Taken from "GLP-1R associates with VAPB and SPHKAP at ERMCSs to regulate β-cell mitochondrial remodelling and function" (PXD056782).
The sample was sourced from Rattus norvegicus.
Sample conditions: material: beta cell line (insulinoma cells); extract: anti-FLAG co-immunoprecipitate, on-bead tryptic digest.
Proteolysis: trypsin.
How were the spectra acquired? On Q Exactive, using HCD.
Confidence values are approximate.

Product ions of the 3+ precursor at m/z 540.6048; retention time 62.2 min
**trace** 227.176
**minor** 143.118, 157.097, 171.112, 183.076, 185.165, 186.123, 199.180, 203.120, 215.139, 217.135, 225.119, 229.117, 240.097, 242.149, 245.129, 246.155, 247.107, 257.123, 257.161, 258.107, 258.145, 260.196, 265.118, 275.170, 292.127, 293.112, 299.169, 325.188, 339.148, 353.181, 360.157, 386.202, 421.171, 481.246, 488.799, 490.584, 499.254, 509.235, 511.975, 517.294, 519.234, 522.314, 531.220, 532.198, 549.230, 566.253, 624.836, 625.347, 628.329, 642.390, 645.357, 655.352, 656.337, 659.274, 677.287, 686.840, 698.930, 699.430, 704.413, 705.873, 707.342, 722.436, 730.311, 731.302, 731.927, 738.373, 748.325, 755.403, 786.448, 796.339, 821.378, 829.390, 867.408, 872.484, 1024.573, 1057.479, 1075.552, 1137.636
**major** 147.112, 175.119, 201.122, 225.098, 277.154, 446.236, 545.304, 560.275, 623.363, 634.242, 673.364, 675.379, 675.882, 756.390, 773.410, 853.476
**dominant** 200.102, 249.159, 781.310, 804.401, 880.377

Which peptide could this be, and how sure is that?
{"QEYQQAVQQLEQK": "99%"}

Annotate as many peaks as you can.
147.11 y1+; 240.10 b2-H2O+; 257.16 y2-H2O+; 258.11 b2+; 258.15 y2-NH3+; 275.17 y2+; 386.20 y3-H2O+; 421.17 b3+; 517.29 y4+; 531.22 b4-H2O+; 532.20 b4-NH3+; 549.23 b4+; 628.33 y5-NH3+; 645.36 y5+; 659.27 b5-H2O+; 677.29 b5+; 730.31 b6-H2O+; 731.30 b6-NH3+; 748.33 b6+; 755.40 y6-H2O+; 756.39 y6-NH3+; 773.41 y6+; 829.39 b7-H2O+; 872.48 y7+
Another precursor seems to contribute: YIMLNPSSR [z=2] - 175.12 y1+; 277.15 b2+; 446.24 y4+; 560.28 y5+; 673.36 y6+; 804.40 y7+